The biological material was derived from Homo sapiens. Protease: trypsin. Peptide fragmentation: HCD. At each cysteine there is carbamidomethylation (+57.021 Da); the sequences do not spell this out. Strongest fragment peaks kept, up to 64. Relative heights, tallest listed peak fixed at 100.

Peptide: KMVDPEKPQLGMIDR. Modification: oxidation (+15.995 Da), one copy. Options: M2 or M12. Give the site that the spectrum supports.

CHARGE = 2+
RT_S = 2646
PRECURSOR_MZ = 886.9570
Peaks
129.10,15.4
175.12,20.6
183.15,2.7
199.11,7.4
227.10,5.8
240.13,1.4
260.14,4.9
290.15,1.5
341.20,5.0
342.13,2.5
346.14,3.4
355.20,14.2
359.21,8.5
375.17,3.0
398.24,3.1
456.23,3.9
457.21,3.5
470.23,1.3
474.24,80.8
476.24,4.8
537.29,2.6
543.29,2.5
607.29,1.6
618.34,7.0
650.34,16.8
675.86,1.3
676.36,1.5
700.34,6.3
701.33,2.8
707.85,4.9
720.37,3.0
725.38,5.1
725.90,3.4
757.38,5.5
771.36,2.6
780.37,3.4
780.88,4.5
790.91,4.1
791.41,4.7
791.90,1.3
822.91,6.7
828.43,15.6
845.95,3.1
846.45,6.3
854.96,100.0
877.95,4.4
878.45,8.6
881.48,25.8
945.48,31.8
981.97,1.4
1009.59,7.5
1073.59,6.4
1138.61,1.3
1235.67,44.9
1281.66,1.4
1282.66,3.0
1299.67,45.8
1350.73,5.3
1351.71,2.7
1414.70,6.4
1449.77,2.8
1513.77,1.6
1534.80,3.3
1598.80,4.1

The residue carrying it is M12: KMVDPEKPQLGM(+15.99)IDR. Putting the modification on M12 matches b4 at 474.24, y8 at 945.48 and y11 at 1299.67; putting it on M2 does not.

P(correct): 0.99
Explained peaks: 175.12 y1; 199.11 int. PE-CO; 227.10 int. PE; 260.14 b2; 290.15 y2; 341.20 b3-H2O; 342.13 int. DPE; 346.14 int. MVD; 355.20 int. PEK; 359.21 b3; 456.23 b4-H2O; 457.21 b4-NH3; 470.23 int. DPEK; 474.24 b4; 537.29 y9++; 607.29 y5; 650.34 y11++; 675.86 y12-CH4SO++; 676.36 y12-CH4SO++ isotope; 700.34 b6; 707.85 y12++; 720.37 y6; 757.38 y13++; 790.91 y14-CH4SO++; 791.41 y14-CH4SO++ isotope; 822.91 y14++; 828.43 b7; 854.96 precursor-CH4SO++; 877.95 precursor-H2O++; 878.45 precursor-NH3++; 881.48 y8-CH4SO; 945.48 y8; 1009.59 y9-CH4SO; 1073.59 y9; 1235.67 y11-CH4SO; 1281.66 y11-H2O; 1282.66 y11-NH3; 1299.67 y11; 1414.70 y12; 1449.77 y13-CH4SO; 1513.77 y13; 1534.80 b14-CH4SO; 1598.80 b14